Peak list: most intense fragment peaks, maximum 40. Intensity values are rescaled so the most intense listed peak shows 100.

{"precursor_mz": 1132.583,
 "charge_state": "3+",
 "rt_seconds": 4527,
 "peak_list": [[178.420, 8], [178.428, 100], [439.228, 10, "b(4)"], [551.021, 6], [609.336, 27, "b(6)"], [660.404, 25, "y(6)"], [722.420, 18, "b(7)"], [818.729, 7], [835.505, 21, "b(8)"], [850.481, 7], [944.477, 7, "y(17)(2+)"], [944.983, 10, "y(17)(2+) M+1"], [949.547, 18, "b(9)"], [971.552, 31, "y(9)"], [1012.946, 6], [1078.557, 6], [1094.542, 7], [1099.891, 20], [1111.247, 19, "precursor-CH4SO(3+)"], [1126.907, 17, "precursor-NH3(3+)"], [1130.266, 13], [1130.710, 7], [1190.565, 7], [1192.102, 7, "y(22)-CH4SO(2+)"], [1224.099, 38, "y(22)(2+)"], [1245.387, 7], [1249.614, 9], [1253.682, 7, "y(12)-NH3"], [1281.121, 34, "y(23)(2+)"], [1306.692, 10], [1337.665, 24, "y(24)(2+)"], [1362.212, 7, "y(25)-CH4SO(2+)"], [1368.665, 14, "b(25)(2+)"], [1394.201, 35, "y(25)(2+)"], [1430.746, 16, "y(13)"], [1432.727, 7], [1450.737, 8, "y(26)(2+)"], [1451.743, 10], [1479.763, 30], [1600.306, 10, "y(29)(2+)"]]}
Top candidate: VPNQGIIINPM(+15.99)LSDETNIC(+57.02)NGKPVDGLTTLR (confidence 90%)
Mods: oxidation on M11 and carbamidomethylation on C19 | Chemical formula: C144H243N41O49S2 | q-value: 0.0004 | Taxon: Homo sapiens | Residues whose order the peaks leave open: V1-P2, N3-Q4, P10-D14, E15-I18, C19-K22, P23-D25, G26-R31

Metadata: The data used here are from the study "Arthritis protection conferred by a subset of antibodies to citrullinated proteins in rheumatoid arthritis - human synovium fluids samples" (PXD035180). Organism: Homo sapiens. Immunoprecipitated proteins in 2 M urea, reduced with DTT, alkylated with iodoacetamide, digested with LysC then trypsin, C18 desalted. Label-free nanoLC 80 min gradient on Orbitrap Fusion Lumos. Experimental condition: material: synovial fluid, immunoprecipitated; clinical group: rheumatoid arthritis. The peptides come from proteins digested with trypsin. The spectra come from Orbitrap Fusion Lumos, and fragmentation was by HCD.